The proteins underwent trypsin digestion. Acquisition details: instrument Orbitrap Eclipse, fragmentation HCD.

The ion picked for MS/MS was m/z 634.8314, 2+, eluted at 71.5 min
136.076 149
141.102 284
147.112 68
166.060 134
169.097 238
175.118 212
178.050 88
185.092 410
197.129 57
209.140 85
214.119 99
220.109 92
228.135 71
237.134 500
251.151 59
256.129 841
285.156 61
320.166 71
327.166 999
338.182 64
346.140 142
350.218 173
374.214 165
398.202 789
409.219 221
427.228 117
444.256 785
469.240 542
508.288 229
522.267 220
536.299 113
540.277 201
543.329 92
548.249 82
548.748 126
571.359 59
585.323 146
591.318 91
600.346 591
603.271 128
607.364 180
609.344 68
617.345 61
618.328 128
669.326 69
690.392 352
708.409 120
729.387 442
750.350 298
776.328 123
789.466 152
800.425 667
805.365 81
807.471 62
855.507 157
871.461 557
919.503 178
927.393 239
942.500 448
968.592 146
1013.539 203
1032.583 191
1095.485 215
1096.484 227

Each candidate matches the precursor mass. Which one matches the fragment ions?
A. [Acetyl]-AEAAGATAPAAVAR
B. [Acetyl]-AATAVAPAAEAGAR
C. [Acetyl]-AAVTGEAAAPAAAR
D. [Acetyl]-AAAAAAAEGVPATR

[Acetyl]-AAAAAAAEGVPATR, listed as D. b and y ions matched to peaks: 1 for A, 3 for B, 2 for C and 15 for D.

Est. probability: 0.99
Fragment matches: 175.12 -> y1, 444.26 -> y4, 543.33 -> y5, 600.35 -> y6, 729.39 -> y7, 800.43 -> y8, 871.46 -> y9, 942.50 -> y10, 1013.54 -> y11, 185.09 -> b2, 256.13 -> b3, 327.17 -> b4, 398.20 -> b5, 469.24 -> b6, 540.28 -> b7, 427.23 -> y4-NH3, 522.27 -> b7-H2O, 228.14 -> a3, 141.10 -> internal PA-CO, 169.10 -> internal PA, 197.13 -> internal VP, 214.12 -> internal AAA, 285.16 -> internal AAAA